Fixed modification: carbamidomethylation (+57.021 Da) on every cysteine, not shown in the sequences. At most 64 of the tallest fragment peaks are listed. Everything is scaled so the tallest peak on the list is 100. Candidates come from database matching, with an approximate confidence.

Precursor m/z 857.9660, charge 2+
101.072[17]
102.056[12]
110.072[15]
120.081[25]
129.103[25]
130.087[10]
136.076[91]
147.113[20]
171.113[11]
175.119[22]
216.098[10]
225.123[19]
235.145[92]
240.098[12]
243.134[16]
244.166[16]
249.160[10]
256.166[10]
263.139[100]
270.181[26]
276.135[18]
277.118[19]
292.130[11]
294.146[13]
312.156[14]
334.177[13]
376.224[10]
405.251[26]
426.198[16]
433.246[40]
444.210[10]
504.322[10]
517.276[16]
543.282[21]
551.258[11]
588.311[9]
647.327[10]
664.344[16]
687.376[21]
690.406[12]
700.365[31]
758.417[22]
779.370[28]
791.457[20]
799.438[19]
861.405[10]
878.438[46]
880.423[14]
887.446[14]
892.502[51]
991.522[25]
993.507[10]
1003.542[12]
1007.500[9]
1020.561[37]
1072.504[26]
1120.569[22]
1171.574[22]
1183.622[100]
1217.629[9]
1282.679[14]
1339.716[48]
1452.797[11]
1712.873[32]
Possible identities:
1. VYLGVYQTTTTELVK, confident, 99%
Modified residues: none
Matched intensity: 55%
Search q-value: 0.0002
Species: Trypanosoma brucei
Order not fixed by the main ion series: V1-Y2, T10-V14
Labelled peaks: {"immonium Q": 101.07, "immonium E": 102.06, "y1-H2O": 129.10, "y1-NH3": 130.09, "immonium Y": 136.08, "y1": 147.11, "int. LG": 171.11, "int. EL-H2O": 225.12, "a2": 235.15, "int. EL": 243.13, "b2": 263.14, "int. LGV": 270.18, "int. YQ": 292.13, "int. YLG": 334.18, "b3": 376.22, "a4": 405.25, "b4": 433.25, "y6": 690.41, "y7": 791.46, "y8": 892.50, "y9-NH3": 1003.54, "y9": 1020.56, "y10": 1183.62, "y12": 1339.72, "y13": 1452.80}

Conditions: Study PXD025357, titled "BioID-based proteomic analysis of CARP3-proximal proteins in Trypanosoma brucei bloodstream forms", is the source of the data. The material is from Trypanosoma brucei. The sample: material: cells; time: bloodstream form. Proteins were digested with trypsin. Instrument | Q Exactive. Fragment m/z values are singly charged equivalents where a charge could be assigned, and as recorded otherwise.